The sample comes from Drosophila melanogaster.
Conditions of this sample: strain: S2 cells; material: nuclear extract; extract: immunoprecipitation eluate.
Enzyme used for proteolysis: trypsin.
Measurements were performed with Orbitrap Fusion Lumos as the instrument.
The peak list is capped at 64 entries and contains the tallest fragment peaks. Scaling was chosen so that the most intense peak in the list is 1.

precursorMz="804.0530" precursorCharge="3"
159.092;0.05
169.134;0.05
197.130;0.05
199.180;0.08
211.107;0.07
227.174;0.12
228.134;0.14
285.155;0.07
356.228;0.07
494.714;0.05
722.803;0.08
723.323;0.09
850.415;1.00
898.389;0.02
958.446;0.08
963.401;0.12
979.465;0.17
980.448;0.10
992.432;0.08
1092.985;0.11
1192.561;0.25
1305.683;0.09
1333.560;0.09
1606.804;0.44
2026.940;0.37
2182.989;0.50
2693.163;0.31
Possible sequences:
1) VQGVYEDQWINVEPGTSSHHK | 90%
Modifications: none
Calculated mass: 2409.1349 Da
Mass error: +0.9 ppm
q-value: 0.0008
Order not fixed by the main ion series: V1-Q2, Y5-I10, N11-V12, P14-K21
Assignments: {"W immonium": 159.092, "b2-17": 211.107, "b2": 228.134, "b3": 285.155, "y8": 850.415, "y9": 979.465, "y11": 1192.561, "y17": 2026.940, "y19": 2182.989}